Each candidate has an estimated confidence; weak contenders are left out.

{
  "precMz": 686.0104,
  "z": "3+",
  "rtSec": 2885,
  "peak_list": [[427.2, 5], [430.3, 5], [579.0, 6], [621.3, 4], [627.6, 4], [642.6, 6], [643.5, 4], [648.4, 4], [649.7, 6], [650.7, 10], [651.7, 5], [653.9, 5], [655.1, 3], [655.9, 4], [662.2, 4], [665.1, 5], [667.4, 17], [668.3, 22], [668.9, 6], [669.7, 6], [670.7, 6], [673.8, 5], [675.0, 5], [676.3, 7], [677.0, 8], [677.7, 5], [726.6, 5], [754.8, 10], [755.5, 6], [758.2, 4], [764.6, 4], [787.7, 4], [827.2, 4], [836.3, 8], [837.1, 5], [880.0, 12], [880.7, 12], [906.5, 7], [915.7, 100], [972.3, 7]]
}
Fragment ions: 668.9 (y12(2+)), 754.8 (y14(2+)), 880.0 (y16(2+)), 915.7 (y17(2+))
Sequence: ILASYGDVYISDAFGTAHR
Confidence in the match: 0.90
Close rivals: none found
PTMs: none; Intensity explained: 37%; Bond coverage: 4 of 18; Neutral mass: 2055.009 Da; Residues the ladder does not order: S4-Y5, G6-D7, V8-R19

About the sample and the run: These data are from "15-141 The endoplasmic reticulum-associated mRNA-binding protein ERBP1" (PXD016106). Species: Trypanosoma brucei. Sample conditions: material: bloodstream-form cells, affinity-purified protein complexes; extract: tandem affinity purification eluate. The proteins had been digested by trypsin. MS2 spectra: CID, acquired on LTQ Orbitrap. The fragment scans are low resolution (about ±0.5 m/z).